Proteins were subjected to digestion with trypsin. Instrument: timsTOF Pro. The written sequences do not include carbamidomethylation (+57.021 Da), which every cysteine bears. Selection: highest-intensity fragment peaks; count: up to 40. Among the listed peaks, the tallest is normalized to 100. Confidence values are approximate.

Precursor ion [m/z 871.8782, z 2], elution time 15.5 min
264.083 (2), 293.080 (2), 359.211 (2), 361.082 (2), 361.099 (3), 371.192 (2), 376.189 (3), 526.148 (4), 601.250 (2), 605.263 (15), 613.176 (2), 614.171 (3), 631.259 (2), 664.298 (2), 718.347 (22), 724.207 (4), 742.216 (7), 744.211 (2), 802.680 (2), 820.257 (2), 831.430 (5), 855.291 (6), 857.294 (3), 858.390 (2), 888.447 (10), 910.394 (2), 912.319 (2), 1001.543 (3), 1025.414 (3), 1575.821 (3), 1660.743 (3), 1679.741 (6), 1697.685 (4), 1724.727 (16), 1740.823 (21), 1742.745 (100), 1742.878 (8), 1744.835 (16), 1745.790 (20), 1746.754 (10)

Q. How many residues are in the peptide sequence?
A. Residue count: 15.

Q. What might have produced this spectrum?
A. CMSM[Oxidation]SELGIINDSNR, probability 0.95

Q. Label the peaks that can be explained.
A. 376.19: y3, 605.26: y5, 718.35: y6, 831.43: y7, 888.45: y8, 1001.54: y9, 526.15: b4, 613.18: b5, 742.22: b6, 855.29: b7, 912.32: b8, 1025.41: b9, 361.10: b3-H2O, 724.21: b6-H2O, 264.08: a2, 1742.75: p

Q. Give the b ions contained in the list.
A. b4, b5, b6, b7, b8 and b9.

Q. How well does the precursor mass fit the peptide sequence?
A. Taking 871.8789 as the calculated m/z, the error equals -0.9 ppm.

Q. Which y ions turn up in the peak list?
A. y3, y5, y6, y7, y8 and y9.

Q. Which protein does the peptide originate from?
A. Phosphoglucomutase/phosphomannomutase alpha/beta/alpha domain I (Amuc_0155, B2ULV5), residues 383 to 397.